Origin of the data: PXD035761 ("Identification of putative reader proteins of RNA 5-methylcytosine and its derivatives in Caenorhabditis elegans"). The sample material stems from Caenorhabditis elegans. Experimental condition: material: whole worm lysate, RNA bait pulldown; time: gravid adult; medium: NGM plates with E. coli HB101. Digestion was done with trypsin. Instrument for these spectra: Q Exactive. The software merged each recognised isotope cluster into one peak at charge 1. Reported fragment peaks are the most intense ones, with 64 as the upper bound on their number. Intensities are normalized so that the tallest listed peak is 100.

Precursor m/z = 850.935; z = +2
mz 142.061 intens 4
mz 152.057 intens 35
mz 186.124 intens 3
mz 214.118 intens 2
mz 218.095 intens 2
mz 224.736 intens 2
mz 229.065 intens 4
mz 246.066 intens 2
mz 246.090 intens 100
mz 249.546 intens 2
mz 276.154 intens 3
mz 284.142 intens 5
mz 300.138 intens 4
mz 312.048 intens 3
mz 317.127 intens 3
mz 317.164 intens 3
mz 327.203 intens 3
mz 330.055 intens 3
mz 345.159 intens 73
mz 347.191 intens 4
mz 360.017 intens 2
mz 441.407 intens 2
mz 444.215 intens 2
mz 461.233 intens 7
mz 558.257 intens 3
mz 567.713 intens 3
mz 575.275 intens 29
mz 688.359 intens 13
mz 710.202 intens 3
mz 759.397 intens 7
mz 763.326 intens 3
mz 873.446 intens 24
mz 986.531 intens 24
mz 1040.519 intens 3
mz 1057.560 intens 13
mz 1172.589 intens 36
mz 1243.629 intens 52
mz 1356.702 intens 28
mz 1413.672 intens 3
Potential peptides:
1) MNVLADALNAINNAEK	99%
Chemical formula: C71H121N21O25S
Bonds covered: 13 of 15
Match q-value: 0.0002
Neutral mass: 1699.855 Da
Peaks accounted for: 276.154 = y2 | 347.191 = y3 | 461.233 = y4 | 575.275 = y5 | 688.359 = y6 | 759.397 = y7 | 873.446 = y8 | 986.531 = y9 | 1057.560 = y10 | 1172.589 = y11 | 1243.629 = y12 | 1356.702 = y13 | 246.090 = b2 | 345.159 = b3 | 558.257 = y5-NH3 | 229.065 = b2-NH3 | 218.095 = a2 | 317.164 = a3 | 186.124 = NV-CO internal | 214.118 = NV internal | 327.203 = NVL internal